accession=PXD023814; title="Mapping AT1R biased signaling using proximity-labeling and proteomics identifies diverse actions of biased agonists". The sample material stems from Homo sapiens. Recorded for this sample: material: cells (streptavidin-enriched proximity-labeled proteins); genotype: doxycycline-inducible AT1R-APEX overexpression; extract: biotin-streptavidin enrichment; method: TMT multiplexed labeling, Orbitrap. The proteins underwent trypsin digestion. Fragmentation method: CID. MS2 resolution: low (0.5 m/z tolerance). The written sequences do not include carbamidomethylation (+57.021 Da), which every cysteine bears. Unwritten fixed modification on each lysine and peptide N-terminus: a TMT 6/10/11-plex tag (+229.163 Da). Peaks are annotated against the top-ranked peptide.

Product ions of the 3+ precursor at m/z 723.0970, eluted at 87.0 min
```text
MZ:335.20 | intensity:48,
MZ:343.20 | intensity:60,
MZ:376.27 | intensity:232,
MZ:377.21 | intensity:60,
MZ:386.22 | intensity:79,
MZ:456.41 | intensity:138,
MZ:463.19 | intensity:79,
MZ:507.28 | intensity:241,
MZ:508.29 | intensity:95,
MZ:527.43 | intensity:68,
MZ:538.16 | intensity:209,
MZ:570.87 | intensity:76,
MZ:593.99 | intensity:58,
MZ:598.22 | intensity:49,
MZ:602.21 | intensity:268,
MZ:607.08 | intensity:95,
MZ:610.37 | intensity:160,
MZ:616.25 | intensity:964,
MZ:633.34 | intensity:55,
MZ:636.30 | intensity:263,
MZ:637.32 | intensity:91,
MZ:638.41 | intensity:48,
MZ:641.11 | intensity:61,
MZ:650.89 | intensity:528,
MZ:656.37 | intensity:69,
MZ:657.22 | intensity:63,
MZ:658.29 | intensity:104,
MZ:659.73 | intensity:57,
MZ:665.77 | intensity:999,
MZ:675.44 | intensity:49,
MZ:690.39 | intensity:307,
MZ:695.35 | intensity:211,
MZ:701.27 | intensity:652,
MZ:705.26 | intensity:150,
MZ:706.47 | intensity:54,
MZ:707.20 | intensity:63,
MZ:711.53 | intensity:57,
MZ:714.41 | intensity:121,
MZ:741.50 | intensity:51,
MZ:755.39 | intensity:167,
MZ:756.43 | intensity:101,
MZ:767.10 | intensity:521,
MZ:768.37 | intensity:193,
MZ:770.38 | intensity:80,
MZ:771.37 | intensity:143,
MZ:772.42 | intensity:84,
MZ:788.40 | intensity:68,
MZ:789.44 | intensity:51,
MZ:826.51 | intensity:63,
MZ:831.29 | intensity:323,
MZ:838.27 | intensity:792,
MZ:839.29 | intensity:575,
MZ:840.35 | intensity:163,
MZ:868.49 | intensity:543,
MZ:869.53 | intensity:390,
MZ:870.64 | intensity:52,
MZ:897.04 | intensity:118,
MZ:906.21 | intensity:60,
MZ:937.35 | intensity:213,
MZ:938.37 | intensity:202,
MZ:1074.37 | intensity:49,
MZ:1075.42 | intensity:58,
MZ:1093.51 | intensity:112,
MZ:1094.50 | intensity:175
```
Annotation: 376.27 is y1; 507.28 is y2; 636.30 is y3; 767.10 is y4; 838.27 is y5; 937.35 is y6; 1074.37 is y7; 602.21 is y8 2+; 343.20 is b1; 456.41 is b2; 656.37 is b4; 755.39 is b5; 868.49 is b6; 1093.51 is b8; 616.25 is b9 2+; 665.77 is b10 2+; 701.27 is b11 2+; 831.29 is b13 2+; 538.16 is y7 2+ or b8-H2O 2+; 377.21 is y1 M+1; 508.29 is y2 M+1; 637.32 is y3 M+1; 869.53 is b6 M+1
First choice: LLLSVLPQHVAMEMK
Confidence in the match: 0.99
Elemental formula: C93[13C]8H173N21[15N]2O24S2
Calculated mass: 2166.2674 Da
Matched intensity: 60%
Bonds covered: 13 of 14
Observed mass: 2166.269 Da
Residues whose order the peaks leave open: L3-S4